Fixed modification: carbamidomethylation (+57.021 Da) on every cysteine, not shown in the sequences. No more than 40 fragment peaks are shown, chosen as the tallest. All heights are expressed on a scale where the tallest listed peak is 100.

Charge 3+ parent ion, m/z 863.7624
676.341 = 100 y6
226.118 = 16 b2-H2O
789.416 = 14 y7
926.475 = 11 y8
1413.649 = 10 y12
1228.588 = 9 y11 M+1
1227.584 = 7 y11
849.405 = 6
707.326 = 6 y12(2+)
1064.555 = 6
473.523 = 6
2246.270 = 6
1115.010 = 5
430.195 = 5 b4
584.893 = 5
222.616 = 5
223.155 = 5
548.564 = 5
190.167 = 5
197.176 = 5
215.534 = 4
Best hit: DKGEYTLVVK[Acetyl]WGDEHIPGSPYR picked at isotope +1 65% / DK[Acetyl]GEYTLVVKWGDEHIPGSPYR picked at isotope +1 25%
Protein match: Filamin-A (FLNA, P21333) | Observed mass: 2588.265 Da (M+1 peak)

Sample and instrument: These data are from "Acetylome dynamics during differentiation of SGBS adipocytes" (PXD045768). Organism of origin: Homo sapiens. Sample details: strain: SGBS; material: differentiating adipocytes (cells); treatment: adipogenic differentiation; extract: acetyl-lysine immunoaffinity enriched peptides. The digestion used trypsin. Which instrument? Q Exactive HF.